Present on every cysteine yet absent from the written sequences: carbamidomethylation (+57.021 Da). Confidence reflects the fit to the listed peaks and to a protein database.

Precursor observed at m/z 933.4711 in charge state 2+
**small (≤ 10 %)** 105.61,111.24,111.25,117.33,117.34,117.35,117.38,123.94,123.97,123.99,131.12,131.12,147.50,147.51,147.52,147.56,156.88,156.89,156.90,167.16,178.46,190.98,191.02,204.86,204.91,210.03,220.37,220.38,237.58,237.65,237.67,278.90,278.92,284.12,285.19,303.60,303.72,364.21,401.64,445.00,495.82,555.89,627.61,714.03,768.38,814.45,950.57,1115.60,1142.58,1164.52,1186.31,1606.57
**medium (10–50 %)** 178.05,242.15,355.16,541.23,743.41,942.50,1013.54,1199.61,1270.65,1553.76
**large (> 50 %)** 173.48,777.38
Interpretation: ALGAPGEAGEAGAAPTVAEAR, probable, 90%
Formula: C78H128N24O29
Mass error: -0.1 ppm
Explained intensity: 44%
Bonds covered: 9 of 20
Source protein: Conserved domain protein (DVUA0145, Q72WE4)
Stretches of unproven order: A1-G3, P5-E7, G12-A13, P15-R21
Assignments: b3 at 242.15, internal PGE at 284.12, internal APGE at 355.16, internal PGEAGE at 541.23, y7 at 743.41, y17-H2O^2 at 768.38, y17^2 at 777.38, y8 at 814.45, y10 at 942.50, y11 at 1013.54, y12 at 1142.58, y13 at 1199.61, y14 at 1270.65, y17 at 1553.76

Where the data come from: This sample is of Nitratidesulfovibrio vulgaris str. Hildenborough origin. Experimental condition: strain: Hildenborough DSM 644; material: whole cell pellet; treatment: no sulfamethoxazole; dose: 0 µM; medium: hydrogen, acetate, sulfate; time: day 31, late stationary phase; extract: tryptic digest of crude extract. Cleaved with trypsin. Fragmentation: HCD; instrument: Orbitrap Fusion.